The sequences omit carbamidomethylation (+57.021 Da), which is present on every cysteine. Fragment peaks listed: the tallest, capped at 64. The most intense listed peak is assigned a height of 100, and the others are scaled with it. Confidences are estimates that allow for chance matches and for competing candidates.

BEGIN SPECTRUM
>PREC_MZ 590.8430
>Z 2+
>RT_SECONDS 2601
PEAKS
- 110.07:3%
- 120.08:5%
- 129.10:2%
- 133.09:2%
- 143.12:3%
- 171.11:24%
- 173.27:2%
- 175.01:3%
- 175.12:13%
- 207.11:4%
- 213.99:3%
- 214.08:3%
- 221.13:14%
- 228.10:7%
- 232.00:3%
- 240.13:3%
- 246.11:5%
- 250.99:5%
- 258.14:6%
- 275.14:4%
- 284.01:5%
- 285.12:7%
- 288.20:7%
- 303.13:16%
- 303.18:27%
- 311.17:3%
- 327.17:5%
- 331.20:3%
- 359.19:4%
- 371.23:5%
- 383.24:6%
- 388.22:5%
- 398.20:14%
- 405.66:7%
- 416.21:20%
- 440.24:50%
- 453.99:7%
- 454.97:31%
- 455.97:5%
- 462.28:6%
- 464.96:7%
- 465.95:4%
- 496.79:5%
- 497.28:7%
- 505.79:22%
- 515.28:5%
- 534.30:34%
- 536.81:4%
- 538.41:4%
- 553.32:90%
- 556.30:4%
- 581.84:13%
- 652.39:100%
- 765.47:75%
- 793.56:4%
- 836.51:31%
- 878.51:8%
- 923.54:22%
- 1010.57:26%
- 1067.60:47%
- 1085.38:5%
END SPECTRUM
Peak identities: 175.12: y1 +R | 303.18: y2 +Q | 440.24: y3 +H | 553.32: y4 +I | 652.39: y5 +V | 765.47: y6 +L | 383.24: y6++ | 836.51: y7 +A | 923.54: y8 +S | 462.28: y8++ | 1010.57: y9 +S | 505.79: y9++ | 1067.60: y10 +G | 534.30: y10++ | 171.11: b2 +IG | 258.14: b3 +S | 416.21: b5 +SA | 878.51: b9 | 496.79: y9-H2O++ | 497.28: y9-NH3++ | 240.13: b3-H2O | 327.17: b4-H2O | 398.20: b5-H2O | 143.12: a2 | 388.22: a5 | 581.84: p-H2O++ | 228.10: int. SSA-H2O | 246.11: int. SSA | 303.13: int. GSSA | 359.19: int. SSAL | 371.23: int. SALV | 110.07: Imm-H
Call: IGSSALVIHQR [almost certain]
Modified residues: none
Elemental formula: C51H89N17O15
Mass error: -0.8 ppm
Matched intensity: 81%

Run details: The sample originates from Homo sapiens. Fragment ions were generated by HCD.